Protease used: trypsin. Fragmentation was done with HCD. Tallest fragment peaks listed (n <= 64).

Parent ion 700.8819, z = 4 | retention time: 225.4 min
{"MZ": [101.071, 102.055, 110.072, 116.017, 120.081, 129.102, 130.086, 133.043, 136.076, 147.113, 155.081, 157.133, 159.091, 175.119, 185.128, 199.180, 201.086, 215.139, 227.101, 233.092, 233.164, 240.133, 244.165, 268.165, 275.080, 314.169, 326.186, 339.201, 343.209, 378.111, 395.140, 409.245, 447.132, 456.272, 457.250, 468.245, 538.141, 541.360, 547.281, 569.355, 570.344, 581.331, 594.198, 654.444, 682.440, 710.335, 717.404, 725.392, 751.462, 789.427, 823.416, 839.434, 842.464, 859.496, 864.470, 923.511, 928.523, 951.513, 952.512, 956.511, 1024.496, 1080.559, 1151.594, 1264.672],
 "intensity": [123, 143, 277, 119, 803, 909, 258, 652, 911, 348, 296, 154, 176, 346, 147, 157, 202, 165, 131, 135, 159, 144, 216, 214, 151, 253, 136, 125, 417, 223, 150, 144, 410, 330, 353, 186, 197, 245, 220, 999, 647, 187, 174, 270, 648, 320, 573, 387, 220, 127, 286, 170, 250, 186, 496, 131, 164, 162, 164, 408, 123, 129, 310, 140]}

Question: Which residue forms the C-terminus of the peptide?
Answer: K = lysine.

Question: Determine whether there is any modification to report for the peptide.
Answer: Yes (carbamidomethylation on C6).

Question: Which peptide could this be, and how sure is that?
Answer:
* RWLLLC[+57.0215]NPGLAELIAEKIGEDYVK 0.99

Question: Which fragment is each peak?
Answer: 569.36 [b4], 136.08 [imm Y], 129.10 [y1-H2O], 133.04 [imm C(cam)], 682.44 [b5], 956.51 [b7], 147.11 [y1], 456.27 [b3], 710.34 [y6], 1151.59 [y10], 823.42 [y7], 654.44 [a5], 130.09 [y1-NH3], 314.17 [int(LAE)], 842.46 [b6], 541.36 [a4], 547.28 [b9-NH3^2], 268.17 [int(PGL)], 581.33 [int(PGLAEL)], 468.25 [int(PGLAE)], 159.09 [imm W], 952.51 [y8+i], 928.52 [a7], 951.51 [y8], 409.25 [y3], 102.06 [imm E], 1264.67 [y11], 1080.56 [y9], 789.43 [y14^2], 339.20 [int(PGLA)]

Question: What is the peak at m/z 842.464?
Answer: What appears at m/z 842.464 is b6, namely the first 6 residues (RWLLLC), charge 1+.

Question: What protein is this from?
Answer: Glycogen phosphorylase, liver form (PYGL, P06737), residues 491 to 514.

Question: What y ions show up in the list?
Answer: y1, y3, y6, y7, y8, y9, y10, y11 and y14.

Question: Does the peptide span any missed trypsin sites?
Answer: After R1 and K17; 2 in total.